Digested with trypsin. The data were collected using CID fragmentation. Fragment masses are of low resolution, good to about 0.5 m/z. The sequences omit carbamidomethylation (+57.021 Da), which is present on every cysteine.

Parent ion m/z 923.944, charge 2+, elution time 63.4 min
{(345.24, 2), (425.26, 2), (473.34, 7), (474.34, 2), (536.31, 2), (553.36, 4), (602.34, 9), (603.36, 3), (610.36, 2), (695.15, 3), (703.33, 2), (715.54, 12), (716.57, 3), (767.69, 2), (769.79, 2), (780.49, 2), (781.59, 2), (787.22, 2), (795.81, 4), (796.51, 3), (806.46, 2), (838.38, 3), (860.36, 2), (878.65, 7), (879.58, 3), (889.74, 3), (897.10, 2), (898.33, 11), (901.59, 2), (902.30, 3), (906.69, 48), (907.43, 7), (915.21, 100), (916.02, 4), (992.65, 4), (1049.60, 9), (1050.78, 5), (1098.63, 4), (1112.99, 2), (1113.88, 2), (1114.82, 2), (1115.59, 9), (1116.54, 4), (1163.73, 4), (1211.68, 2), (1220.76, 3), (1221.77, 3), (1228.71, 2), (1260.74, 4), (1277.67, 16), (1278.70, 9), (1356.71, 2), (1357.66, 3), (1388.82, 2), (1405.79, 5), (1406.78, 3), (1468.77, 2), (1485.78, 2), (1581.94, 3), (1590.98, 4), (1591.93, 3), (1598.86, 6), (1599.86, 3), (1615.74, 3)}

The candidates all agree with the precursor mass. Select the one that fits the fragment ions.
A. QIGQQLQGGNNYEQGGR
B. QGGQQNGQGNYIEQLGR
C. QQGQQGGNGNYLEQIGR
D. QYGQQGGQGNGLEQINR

The peptide is QQGQQGGNGNYLEQIGR (C). b and y ions matched in the spectrum: 3 for A, 9 for B, 18 for C and 1 for D.

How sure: secure, 99%
Fragment annotation: 915.21 [parent-H2O++], 1277.67 [y(12)], 715.54 [y(6)], 1115.59 [b(11)-NH3], 1278.70 [y(12) M+1], 602.34 [y(5)], 1049.60 [y(9)], 878.65 [y(7)], 473.34 [y(4)], 1598.86 [b(15)-NH3], 1050.78 [y(9) M+1], 1405.79 [y(13)], 553.36 [b(5)-NH3], 992.65 [y(8)], 1590.98 [y(15)], 1163.73 [y(10)], 1116.54 [b(11)-NH3 M+1], 1260.74 [y(12)-NH3], 1591.93 [y(15) M+1], 1220.76 [y(11)], 1599.86 [b(15)-NH3 M+1], 716.57 [y(6) M+1], 879.58 [y(7) M+1], 838.38 [b(9)-NH3], 1357.66 [b(13)-NH3], 1406.78 [y(13) M+1], 603.36 [y(5) M+1], 1615.74 [b(15)], 1221.77 [y(11) M+1], 1388.82 [y(13)-NH3], 345.24 [y(3)], 610.36 [b(6)-NH3], 1485.78 [b(14)-NH3], 425.26 [b(4)-NH3], 474.34 [y(4) M+1], 780.49 [b(8)-H2O], 1356.71 [b(13)-H2O]